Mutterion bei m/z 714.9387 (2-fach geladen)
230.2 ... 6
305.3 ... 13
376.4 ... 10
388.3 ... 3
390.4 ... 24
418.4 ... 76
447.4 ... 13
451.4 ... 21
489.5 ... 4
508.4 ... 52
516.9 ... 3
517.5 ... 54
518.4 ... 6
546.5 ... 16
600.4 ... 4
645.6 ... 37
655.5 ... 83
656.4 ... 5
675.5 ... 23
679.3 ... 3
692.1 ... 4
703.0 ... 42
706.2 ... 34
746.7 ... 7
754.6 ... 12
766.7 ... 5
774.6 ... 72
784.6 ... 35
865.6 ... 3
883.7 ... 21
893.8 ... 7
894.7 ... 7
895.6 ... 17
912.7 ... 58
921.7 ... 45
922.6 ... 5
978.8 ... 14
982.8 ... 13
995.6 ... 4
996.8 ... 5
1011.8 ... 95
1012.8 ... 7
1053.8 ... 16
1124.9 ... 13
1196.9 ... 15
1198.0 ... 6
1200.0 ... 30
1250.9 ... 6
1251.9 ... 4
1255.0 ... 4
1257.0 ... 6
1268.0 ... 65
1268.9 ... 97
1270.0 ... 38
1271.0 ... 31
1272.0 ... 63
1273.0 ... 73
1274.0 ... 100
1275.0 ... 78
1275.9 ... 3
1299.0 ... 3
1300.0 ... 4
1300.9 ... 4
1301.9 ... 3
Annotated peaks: 451.4 is y1 +K(+304.21), 508.4 is y2 +G, 655.5 is y3 +F, 784.6 is y4 +E, 912.7 is y5 +Q, 1011.8 is y6 +V, 418.4 is b1 +(+304.21)-I, 517.5 is b2 +V, 645.6 is b3 +Q, 774.6 is b4 +E, 921.7 is b5 +F, 978.8 is b6 +G, 766.7 is y4-H2O, 895.6 is y5-NH3, 390.4 is a1, 489.5 is a2, 746.7 is a4, 706.2 is precursor-H2O++, 518.4 is b2 13C, 656.4 is y3 13C, 922.6 is b5 13C, 1012.8 is y6 13C
Proposed sequence: (+304.21)-IVQEFGK(+304.21)
Confidence: very likely
PTMs: a TMTpro tag on the N-terminus and a TMTpro tag on K7
Formula: C54[13C]14H111N11[15N]4O17
Theoretical neutral mass: 1427.8633 Da
Intensity explained: 46%
Bonds covered: 6 of 6
Order not fixed by the main ion series: none

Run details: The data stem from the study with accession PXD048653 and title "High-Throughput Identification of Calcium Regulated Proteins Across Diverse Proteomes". Material from Homo sapiens was analysed. The sample: strain: HEK293T; material: cell lysate, soluble fraction after heating; treatment: thermal gradient 42-62 °C (PISA). Protein cleavage by trypsin. Instrument = Orbitrap Eclipse; fragmentation = CID. Fragment tolerance: 0.5 m/z.